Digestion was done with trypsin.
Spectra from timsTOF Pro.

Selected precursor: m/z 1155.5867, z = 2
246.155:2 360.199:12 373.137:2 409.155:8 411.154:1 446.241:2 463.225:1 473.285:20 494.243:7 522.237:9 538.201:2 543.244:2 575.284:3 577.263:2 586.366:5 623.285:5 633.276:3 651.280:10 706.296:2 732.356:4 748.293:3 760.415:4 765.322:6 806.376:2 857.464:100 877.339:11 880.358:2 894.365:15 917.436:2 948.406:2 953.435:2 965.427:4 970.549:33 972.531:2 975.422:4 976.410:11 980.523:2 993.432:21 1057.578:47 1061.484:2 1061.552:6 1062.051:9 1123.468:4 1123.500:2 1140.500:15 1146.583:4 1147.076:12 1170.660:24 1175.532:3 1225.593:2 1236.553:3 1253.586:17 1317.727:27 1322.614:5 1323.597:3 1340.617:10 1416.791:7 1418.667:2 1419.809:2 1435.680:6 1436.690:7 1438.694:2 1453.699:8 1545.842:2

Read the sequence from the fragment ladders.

The precursor at m/z 1155.5867 with charge 2+ has a neutral mass of 2309.159 Da.

y series | from C-terminus | start H2O + H+ (19.018):
y2 246.155: +227.137 = a gap (could be A + R, or L/I + N, or Q + V, in either order)
y3 360.199: +114.044 = N
y4 473.285: +113.086 = L/I
y5 586.366: +113.081 = L/I
y6 760.415: +174.049 = C(+71.04)
y7 857.464: +97.049 = P
y8 970.549: +113.085 = L/I
y9 1057.578: +87.029 = S
y10 1170.660: +113.082 = L/I
y11 1317.727: +147.067 = F
y12 1416.791: +99.064 = V
y13 1545.842: +129.051 = E
Last y -> MH+ (whole peptide): 764.32 = a gap of unknown composition

Series: b; read from: N-terminus; start: a proton (1.007):
b ion 409.155: +408.148 = a gap of unknown composition
b ion 522.237: +113.082 = L/I
b ion 651.280: +129.043 = E
b ion 765.322: +114.042 = N
b ion 894.365: +129.043 = E
b ion 993.432: +99.067 = V
b ion 1140.500: +147.068 = F
b ion 1253.586: +113.086 = L/I
b ion 1340.617: +87.031 = S
b ion 1453.699: +113.082 = L/I

Reading, N- to C-terminus: (408.148 Da)LENEVFLSLPC(+71.04)LLN(227.137 Da) (unresolved stretches are given as masses). Mass does not tell L from I, so L stands for either.

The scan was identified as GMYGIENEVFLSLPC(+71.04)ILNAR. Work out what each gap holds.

- GMYG: calculated 408.147, observed 408.148
- AR: calculated 227.138, observed 227.137
Its calculated mass is 2309.155 Da, and the precursor gives 2309.159.

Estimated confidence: near certain
Peak identities: [(246.155, "y2"), (360.199, "y3"), (473.285, "y4"), (586.366, "y5"), (760.415, "y6"), (857.464, "y7"), (970.549, "y8"), (1057.578, "y9"), (1170.660, "y10"), (1317.727, "y11"), (1416.791, "y12"), (1545.842, "y13"), (1061.552, "y18(2+)"), (409.155, "b4"), (522.237, "b5"), (651.280, "b6"), (765.322, "b7"), (894.365, "b8"), (993.432, "b9"), (1140.500, "b10"), (1253.586, "b11"), (1340.617, "b12"), (1453.699, "b13"), (748.293, "b7-NH3"), (877.339, "b8-NH3"), (975.422, "b9-H2O"), (976.410, "b9-NH3"), (1123.468, "b10-NH3"), (1236.553, "b11-NH3"), (1322.614, "b12-H2O"), (1323.597, "b12-NH3"), (1435.680, "b13-H2O"), (494.243, "a5"), (623.285, "a6"), (1225.593, "a11"), (1146.583, "precursor-H2O(2+)"), (1147.076, "precursor-NH3(2+)"), (373.137, "ENE internal"), (1062.051, "y18(2+) 13C"), (1436.690, "b13-H2O 13C")]